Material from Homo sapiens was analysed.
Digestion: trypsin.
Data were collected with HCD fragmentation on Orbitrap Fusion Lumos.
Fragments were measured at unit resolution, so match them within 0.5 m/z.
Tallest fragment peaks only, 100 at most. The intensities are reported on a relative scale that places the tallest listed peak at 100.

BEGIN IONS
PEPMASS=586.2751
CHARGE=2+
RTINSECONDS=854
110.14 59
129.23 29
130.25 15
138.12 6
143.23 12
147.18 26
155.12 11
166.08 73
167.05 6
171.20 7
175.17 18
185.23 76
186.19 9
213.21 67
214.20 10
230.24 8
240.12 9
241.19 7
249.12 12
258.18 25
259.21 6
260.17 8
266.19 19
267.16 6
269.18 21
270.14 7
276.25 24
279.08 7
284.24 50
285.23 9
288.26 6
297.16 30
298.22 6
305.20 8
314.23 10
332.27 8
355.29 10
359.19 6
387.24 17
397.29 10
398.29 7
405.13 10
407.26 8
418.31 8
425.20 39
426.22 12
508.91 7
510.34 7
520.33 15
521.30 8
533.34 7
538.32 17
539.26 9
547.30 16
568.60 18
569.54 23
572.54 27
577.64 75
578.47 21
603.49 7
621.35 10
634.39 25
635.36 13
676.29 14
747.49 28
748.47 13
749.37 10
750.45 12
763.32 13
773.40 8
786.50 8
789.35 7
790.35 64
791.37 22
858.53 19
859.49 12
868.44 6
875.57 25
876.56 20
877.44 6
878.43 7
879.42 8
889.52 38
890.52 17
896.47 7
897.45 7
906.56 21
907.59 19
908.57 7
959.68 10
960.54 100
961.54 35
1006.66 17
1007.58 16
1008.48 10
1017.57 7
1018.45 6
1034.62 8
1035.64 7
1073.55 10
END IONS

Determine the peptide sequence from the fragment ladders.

The precursor sits at m/z 586.2751 with charge 2+, so the neutral mass is 1170.536 Da.

Series: y; read from: C-terminus; start: water plus a proton (19.018):
y1 147.18: +128.16 = K/Q
y2 276.25: +129.07 = E
y3 405.13: +128.88 = E
y4 533.34: +128.21 = K/Q
y5 634.39: +101.05 = T
y6 747.49: +113.10 = L/I
y7 875.57: +128.08 = K/Q
y8 1006.66: +131.09 = M
Delta mass, final y ion to intact peptide (MH+): 164.88 = unidentified residues

b ladder as read from the N-terminus, with a proton (1.007) as the base:
b ion 166.08: +165.07 = unidentified residues
b ion 297.16: +131.08 = M
b ion 425.20: +128.04 = K/Q
b ion 538.32: +113.12 = L/I
b ion 896.47: +358.15 = unidentified residues
Final b -> MH+ less water: 257.06 = tentatively A + W, or C(+57.02) + P, or E + K/Q, or R + T, order unknown

Reading, N- to C-terminus: {165.07}M(K/Q)LT(K/Q)EE(K/Q) (unresolved stretches are given as masses). Each L may be isoleucine.

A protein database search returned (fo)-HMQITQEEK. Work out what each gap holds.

- (fo)-H: calculated 165.054, observed 165.07
Total: 1170.534 Da calculated, 1170.536 Da from the precursor.

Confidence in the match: probable
Assigned peaks:
ion	m/z
Imm-H	110.14
y1-H2O+	129.23
a1+	138.12
y1+	147.18
b1+	166.08
y2-H2O+ or y4-H2O++	258.18
a2+	269.18
y2+	276.25
b2-H2O+	279.08
b2+	297.16
y3-H2O+	387.24
a3+	397.29
y3+	405.13
b3-H2O+	407.26
b3+	425.20
b3+ M+1	426.22
a4+	510.34
b4-H2O+	520.33
y4+	533.34
b4+	538.32
precursor-H2O++	577.64
b5-H2O+	621.35
y5+	634.39
y5+ M+1	635.36
y6+	747.49
y6+ M+1	748.47
b6-NH3+	750.45
y7-NH3+	858.53
y7-NH3+ M+1	859.49
a7+	868.44
y7+	875.57
b7-H2O+	878.43
b7-NH3+	879.42
b7+	896.47
y8+	1006.66